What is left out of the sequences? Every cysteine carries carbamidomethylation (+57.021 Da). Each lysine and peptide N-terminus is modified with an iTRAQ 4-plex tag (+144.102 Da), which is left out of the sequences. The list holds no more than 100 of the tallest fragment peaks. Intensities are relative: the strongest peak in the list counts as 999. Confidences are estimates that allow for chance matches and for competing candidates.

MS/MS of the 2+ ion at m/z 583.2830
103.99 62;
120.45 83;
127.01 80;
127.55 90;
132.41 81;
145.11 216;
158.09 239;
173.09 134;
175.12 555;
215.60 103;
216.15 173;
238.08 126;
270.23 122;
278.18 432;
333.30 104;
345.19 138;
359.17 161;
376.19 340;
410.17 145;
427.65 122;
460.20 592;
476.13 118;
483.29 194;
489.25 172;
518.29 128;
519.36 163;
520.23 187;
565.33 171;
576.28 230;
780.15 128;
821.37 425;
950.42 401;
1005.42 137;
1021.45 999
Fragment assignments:
whole tag 145.11
y1-NH3 158.09
y1 175.12
b1 216.15
b2 345.19
y3-NH3 359.17
y3 376.19
b4 489.25
y5 576.28
y8 821.37
y9 950.42
ID: AEGSTAESNR
Confidence: firm, 99%
Error: +1.9 ppm
Explained intensity: 40%
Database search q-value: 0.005
Taxon: Mus musculus

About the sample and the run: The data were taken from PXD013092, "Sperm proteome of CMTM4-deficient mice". Source species: Mus musculus. Enzyme used for proteolysis: trypsin. The spectra were recorded on Q Exactive.